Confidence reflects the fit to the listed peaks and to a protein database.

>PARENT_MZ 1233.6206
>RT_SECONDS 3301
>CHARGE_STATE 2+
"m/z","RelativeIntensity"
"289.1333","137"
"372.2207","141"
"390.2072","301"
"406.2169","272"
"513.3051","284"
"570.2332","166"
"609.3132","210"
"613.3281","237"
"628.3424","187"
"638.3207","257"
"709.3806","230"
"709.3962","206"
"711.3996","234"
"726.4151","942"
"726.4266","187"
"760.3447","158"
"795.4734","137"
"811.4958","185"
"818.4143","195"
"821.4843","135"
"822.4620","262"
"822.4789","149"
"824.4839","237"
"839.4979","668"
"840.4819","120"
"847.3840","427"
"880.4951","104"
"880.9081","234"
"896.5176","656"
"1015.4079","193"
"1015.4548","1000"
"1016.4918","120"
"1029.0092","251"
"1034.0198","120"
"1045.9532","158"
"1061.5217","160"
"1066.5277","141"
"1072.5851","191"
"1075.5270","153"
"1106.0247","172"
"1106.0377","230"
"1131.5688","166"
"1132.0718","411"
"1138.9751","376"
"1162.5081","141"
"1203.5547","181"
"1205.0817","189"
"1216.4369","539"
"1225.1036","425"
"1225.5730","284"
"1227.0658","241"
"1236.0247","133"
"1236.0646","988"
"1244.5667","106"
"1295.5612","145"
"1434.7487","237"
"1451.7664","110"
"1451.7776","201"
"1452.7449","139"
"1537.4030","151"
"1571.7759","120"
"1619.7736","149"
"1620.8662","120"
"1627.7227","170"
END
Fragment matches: 390.2072 y(4), 847.3840 y(8), 1015.4548 y(10), 1627.7227 y(16), 1034.0198 y(20)++, 513.3051 b(5), 726.4151 b(7), 839.4979 b(8), 896.5176 b(9), 1451.7776 b(14), 1225.5730 y(12)-H2O, 709.3806 b(7)-NH3, 821.4843 b(8)-H2O, 822.4789 b(8)-NH3, 1434.7487 b(14)-NH3, 1225.1036 precursor-NH3++
Top hit: TANIINVIGPETDIPAPDMNTGGR
Confidence in the match: more likely than not
Could also be: none close
Measured neutral mass: 2465.227 Da

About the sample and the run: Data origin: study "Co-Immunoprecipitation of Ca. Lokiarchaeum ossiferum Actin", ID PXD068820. Biological source: Candidatus Lokiarchaeum ossiferum. Conditions of this sample: material: formaldehyde-crosslinked cell lysate; treatment: anti-Lokiactin antibody pull-down; extract: immunoprecipitation, on-bead digest. Enzyme: trypsin. Instrument = timsTOF HT.